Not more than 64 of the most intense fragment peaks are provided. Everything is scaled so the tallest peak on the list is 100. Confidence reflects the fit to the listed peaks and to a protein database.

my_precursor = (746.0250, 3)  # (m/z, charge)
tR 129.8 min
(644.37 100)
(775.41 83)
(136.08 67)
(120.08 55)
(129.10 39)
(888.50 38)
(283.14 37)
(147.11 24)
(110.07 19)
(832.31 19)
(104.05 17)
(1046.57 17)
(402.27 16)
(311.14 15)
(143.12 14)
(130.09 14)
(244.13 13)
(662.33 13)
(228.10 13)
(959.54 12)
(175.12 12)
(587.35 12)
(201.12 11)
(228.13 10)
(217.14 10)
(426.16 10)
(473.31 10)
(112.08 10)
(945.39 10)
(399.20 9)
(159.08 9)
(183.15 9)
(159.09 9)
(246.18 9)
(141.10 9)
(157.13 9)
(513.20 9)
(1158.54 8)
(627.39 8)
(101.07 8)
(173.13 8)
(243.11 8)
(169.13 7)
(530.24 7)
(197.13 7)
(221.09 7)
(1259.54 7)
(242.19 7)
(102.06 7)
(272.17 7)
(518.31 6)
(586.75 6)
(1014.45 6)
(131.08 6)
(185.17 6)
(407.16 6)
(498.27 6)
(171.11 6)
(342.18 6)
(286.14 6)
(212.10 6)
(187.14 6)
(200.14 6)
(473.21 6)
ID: YFDSFGDLSSASAIMGNAK(fo)VK - probable
Molecular formula: C99H150N24O33S
Theoretical neutral mass: 2235.0518 Da
Precursor error: +0.6 ppm
Intensity explained: 70%
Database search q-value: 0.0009
Observed mass: 2235.053 Da
Fragment matches: {"104.05": "Imm-M", "120.08": "Imm-F", "129.10": "y_1-H2O", "130.09": "y_1-NH3", "131.08": "internal SA-CO", "136.08": "Imm-Y", "147.11": "y_1", "159.08": "internal SA", "173.13": "internal LS-CO", "200.14": "internal AK(fo)-CO", "201.12": "internal LS", "228.13": "internal AK(fo)", "243.11": "internal GNA", "246.18": "y_2", "283.14": "a_2", "286.14": "internal GDL", "311.14": "b_2", "399.20": "internal GNAK(fo)", "402.27": "y_3", "426.16": "b_3", "473.31": "y_4", "513.20": "b_4", "587.35": "y_5", "644.37": "y_6", "775.41": "y_7", "832.31": "b_7", "888.50": "y_8", "945.39": "b_8", "959.54": "y_9", "1046.57": "y_10"}

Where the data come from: Sampled organism(s): Mus musculus. Sample details: genotype: wild type; material: lung; extract: integral membrane fraction (carbonate-extracted); time: adult. Digestion protease: trypsin.